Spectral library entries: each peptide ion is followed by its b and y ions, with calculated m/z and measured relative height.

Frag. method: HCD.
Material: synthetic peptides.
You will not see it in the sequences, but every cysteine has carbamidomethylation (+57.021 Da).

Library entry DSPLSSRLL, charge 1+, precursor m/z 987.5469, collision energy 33
{300.119, 3%} (b3)
{401.287, 2%} (y3)
{413.203, 5%} (b4)
{488.319, 2%} (y4)
{500.235, 3%} (b5)
{575.351, 2%} (y5)
{743.368, 12%} (b7)
{785.488, 7%} (y7)
{856.452, 5%} (b8)
{872.520, 100%} (y8)

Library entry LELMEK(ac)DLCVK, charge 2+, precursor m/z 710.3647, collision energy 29
{147.113, 11%} (y1)
{243.134, 100%} (b2)
{246.181, 7%} (y2)
{356.218, 38%} (b3)
{406.212, 19%} (y3)
{467.239, 6%} (y7^2)
{487.258, 3%} (b4)
{519.296, 14%} (y4)
{532.759, 20%} (y8^2)
{589.301, 25%} (y9^2)
{616.301, 2%} (b5)
{634.323, 24%} (y5)
{653.823, 1%} (y10^2)
{786.407, 2%} (b6)
{804.428, 34%} (y6)
{901.434, 3%} (b7)
{933.471, 65%} (y7)
{1014.518, 2%} (b8)
{1064.511, 60%} (y8)
{1177.596, 46%} (y9)
{1306.638, 5%} (y10)

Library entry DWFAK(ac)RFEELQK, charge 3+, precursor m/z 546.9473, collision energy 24
{147.113, 1%} (y1)
{302.114, 14%} (b2)
{449.182, 1%} (b3)
{475.259, 2%} (y7^2)
{517.298, 1%} (y4)
{560.311, 4%} (y8^2)
{595.830, 24%} (y9^2)
{669.364, 100%} (y10^2)

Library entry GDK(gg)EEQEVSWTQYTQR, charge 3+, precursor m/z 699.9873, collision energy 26
{175.119, 9%} (y1)
{303.178, 9%} (y2)
{398.701, 10%} (y6^2)
{401.172, 5%} (b6^2)
{404.225, 29%} (y3)
{415.194, 10%} (b3)
{465.694, 12%} (b7^2)
{491.741, 9%} (y7^2)
{535.257, 8%} (y8^2)
{544.236, 10%} (b4)
{558.744, 5%} (b9^2)
{567.289, 70%} (y4)
{584.791, 6%} (y9^2)
{673.279, 12%} (b5)
{695.347, 70%} (y5)
{796.395, 100%} (y6)
{801.337, 16%} (b6)
{930.380, 50%} (b7)
{982.474, 51%} (y7)
{1029.448, 32%} (b8)
{1069.506, 84%} (y8)
{1116.480, 27%} (b9)
{1168.575, 13%} (y9)

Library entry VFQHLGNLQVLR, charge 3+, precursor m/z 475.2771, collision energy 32
{175.119, 43%} (y1)
{194.139, 1%} (y3^2)
{247.144, 12%} (b2)
{258.169, 2%} (y4^2)
{288.203, 36%} (y2)
{314.711, 3%} (y5^2)
{375.203, 4%} (b3)
{387.271, 100%} (y3)
{398.709, 5%} (b7^2)
{455.251, 4%} (b8^2)
{512.262, 13%} (b4)
{515.330, 90%} (y4)
{525.314, 59%} (y9^2)
{589.344, 2%} (y10^2)
{625.346, 13%} (b5)
{628.414, 19%} (y5)
{662.878, 18%} (y11^2)
{682.367, 8%} (b6)
{742.457, 11%} (y6)
{796.410, 37%} (b7)
{799.478, 66%} (y7)
{909.494, 9%} (b8)
{912.562, 45%} (y8)
{1037.553, 3%} (b9)
{1049.621, 17%} (y9)

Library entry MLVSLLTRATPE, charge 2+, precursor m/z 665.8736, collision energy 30
{148.060, 6%} (y1)
{245.113, 100%} (y2)
{245.132, 29%} (b2)
{344.200, 11%} (b3)
{346.161, 5%} (y3)
{431.232, 5%} (b4)
{457.778, 3%} (b8^2)
{493.297, 2%} (b9^2)
{543.811, 2%} (y10^2)
{544.316, 3%} (b5)
{573.299, 6%} (y5)
{657.400, 2%} (b6)
{674.347, 21%} (y6)
{787.431, 32%} (y7)
{900.515, 16%} (y8)
{914.549, 4%} (b8)
{985.586, 6%} (b9)
{987.547, 51%} (y9)
{1086.634, 81%} (b10)
{1199.699, 2%} (y11)

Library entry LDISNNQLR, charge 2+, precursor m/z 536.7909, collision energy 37
{175.119, 24%} (y1)
{229.118, 26%} (b2)
{288.203, 7%} (y2)
{342.202, 1%} (b3)
{416.262, 5%} (y3)
{530.305, 11%} (y4)
{644.347, 26%} (y5)
{731.379, 100%} (y6)
{844.464, 39%} (y7)
{959.490, 35%} (y8)

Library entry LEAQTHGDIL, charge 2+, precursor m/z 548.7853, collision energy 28
{132.102, 17%} (y1)
{243.134, 64%} (b2)
{245.186, 8%} (y2)
{314.171, 6%} (b3)
{426.696, 23%} (b8^2)
{427.722, 2%} (y8^2)
{442.230, 2%} (b4)
{483.238, 5%} (b9^2)
{554.293, 9%} (y5)
{655.341, 13%} (y6)
{680.336, 3%} (b6)
{737.358, 2%} (b7)
{783.400, 9%} (y7)
{852.385, 60%} (b8)
{854.437, 100%} (y8)
{965.469, 33%} (b9)
{983.479, 31%} (y9)

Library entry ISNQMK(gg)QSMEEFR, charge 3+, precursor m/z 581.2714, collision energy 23
{175.119, 6%} (y1)
{201.123, 22%} (b2)
{322.187, 11%} (y2)
{356.160, 6%} (y5^2)
{399.676, 4%} (y6^2)
{408.705, 8%} (b6^2)
{443.225, 10%} (b4)
{451.230, 18%} (y3)
{463.705, 10%} (y7^2)
{472.735, 9%} (b7^2)
{516.251, 8%} (b8^2)
{574.265, 12%} (b5)
{580.273, 41%} (y4)
{584.774, 24%} (y8^2)
{646.292, 4%} (b10^2)
{650.295, 26%} (y9^2)
{711.313, 29%} (y5)
{714.324, 11%} (y10^2)
{771.345, 58%} (y11^2)
{798.345, 53%} (y6)
{814.861, 100%} (y12^2)
{816.403, 8%} (b6)
{926.404, 23%} (y7)
{944.462, 5%} (b7)
{1299.582, 4%} (y9)

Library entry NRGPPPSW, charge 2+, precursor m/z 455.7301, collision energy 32
{205.097, 31%} (y1)
{213.116, 24%} (b4^2)
{261.643, 43%} (b5^2)
{271.151, 16%} (b2)
{292.129, 7%} (y2)
{310.169, 12%} (b6^2)
{328.173, 100%} (b3)
{353.685, 2%} (b7^2)
{389.182, 10%} (y3)
{398.709, 2%} (y7^2)
{425.226, 33%} (b4)
{486.235, 15%} (y4)
{522.278, 23%} (b5)
{583.287, 2%} (y5)
{619.331, 2%} (b6)
{706.363, 53%} (b7)
{796.410, 2%} (y7)

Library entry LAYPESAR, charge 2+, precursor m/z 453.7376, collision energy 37
{175.119, 52%} (y1)
{185.128, 19%} (b2)
{246.156, 1%} (y2)
{280.145, 37%} (y5^2)
{333.188, 29%} (y3)
{462.231, 24%} (y4)
{559.283, 100%} (y5)
{722.347, 20%} (y6)
{732.356, 3%} (b7)
{793.384, 16%} (y7)

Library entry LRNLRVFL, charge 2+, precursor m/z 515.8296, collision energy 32
{132.102, 4%} (y1)
{270.192, 3%} (b2)
{279.170, 8%} (y2)
{327.214, 11%} (b5^2)
{376.748, 2%} (b6^2)
{384.235, 2%} (b3)
{450.282, 6%} (b7^2)
{459.288, 100%} (y7^2)
{497.319, 1%} (b4)
{534.340, 2%} (y4)
{647.424, 4%} (y5)
{761.467, 15%} (y6)

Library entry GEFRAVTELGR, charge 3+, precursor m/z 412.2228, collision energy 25
{173.116, 2%} (y3^2)
{175.119, 3%} (y1)
{187.071, 14%} (b2)
{232.140, 20%} (y2)
{281.143, 2%} (b5^2)
{288.161, 8%} (y5^2)
{330.677, 2%} (b6^2)
{345.224, 41%} (y3)
{381.201, 4%} (b7^2)
{451.264, 6%} (y8^2)
{474.267, 33%} (y4)
{490.241, 6%} (b4)
{524.799, 100%} (y9^2)
{561.278, 12%} (b5)
{575.315, 45%} (y5)
{589.320, 1%} (y10^2)
{660.346, 16%} (b6)
{674.383, 1%} (y6)
{745.420, 2%} (y7)
{761.394, 4%} (b7)
{890.437, 5%} (b8)

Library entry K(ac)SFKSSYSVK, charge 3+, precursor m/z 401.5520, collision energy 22
{147.113, 21%} (y1)
{246.181, 5%} (y2)
{248.642, 5%} (y4^2)
{258.145, 15%} (b2)
{267.158, 10%} (b4^2)
{292.158, 2%} (y5^2)
{310.674, 12%} (b5^2)
{333.213, 23%} (y3)
{335.674, 8%} (y6^2)
{354.190, 10%} (b6^2)
{399.721, 14%} (y7^2)
{405.213, 9%} (b3)
{435.721, 5%} (b7^2)
{473.256, 46%} (y8^2)
{479.237, 6%} (b8^2)
{496.277, 27%} (y4)
{516.772, 100%} (y9^2)
{528.772, 2%} (b9^2)
{533.308, 10%} (b4)
{583.309, 20%} (y5)
{620.340, 2%} (b5)
{670.341, 31%} (y6)
{707.372, 5%} (b6)
{798.436, 5%} (y7)
{870.436, 1%} (b7)
{957.468, 10%} (b8)